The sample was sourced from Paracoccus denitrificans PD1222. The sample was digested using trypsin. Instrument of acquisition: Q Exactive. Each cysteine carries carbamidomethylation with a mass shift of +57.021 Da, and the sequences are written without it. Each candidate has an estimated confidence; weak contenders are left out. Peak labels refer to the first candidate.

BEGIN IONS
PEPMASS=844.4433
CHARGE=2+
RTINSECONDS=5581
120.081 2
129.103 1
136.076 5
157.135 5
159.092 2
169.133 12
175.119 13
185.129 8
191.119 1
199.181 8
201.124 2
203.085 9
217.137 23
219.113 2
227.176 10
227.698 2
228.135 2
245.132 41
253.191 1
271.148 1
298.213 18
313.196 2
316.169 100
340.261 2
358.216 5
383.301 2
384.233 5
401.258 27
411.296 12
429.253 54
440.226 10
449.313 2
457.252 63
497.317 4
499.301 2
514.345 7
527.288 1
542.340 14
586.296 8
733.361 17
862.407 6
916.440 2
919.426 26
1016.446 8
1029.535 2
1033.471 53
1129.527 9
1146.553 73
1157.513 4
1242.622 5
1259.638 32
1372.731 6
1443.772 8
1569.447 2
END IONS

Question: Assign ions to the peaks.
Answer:
175.119 y1
457.252 y4
586.296 y5
733.361 y6
862.407 y7
919.426 y8
1033.471 y9
1146.553 y10
1259.638 y11
1372.731 y12
1443.772 y13
245.132 b2
316.169 b3
429.253 b4
542.340 b5
440.226 y4-NH3
1016.446 y9-NH3
1129.527 y10-NH3
1242.622 y11-NH3
217.137 a2
401.258 a4
514.345 a5
157.135 internal-AL-CO
185.129 internal-AL
199.181 internal-LI-CO
203.085 internal-MA
227.176 internal-LI
228.135 internal-IN
298.213 internal-ALI
340.261 internal-LII
411.296 internal-ALII
120.081 immonium F

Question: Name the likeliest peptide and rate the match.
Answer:
- IMALIINGEFEPGQR	0.99

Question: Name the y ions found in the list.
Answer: y1, y4, y5, y6, y7, y8, y9, y10, y11, y12 and y13.

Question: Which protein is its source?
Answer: Transcriptional regulator, GntR family (Pden_4995, A1BC11), residues 45 to 59.

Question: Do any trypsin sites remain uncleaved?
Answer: There are none.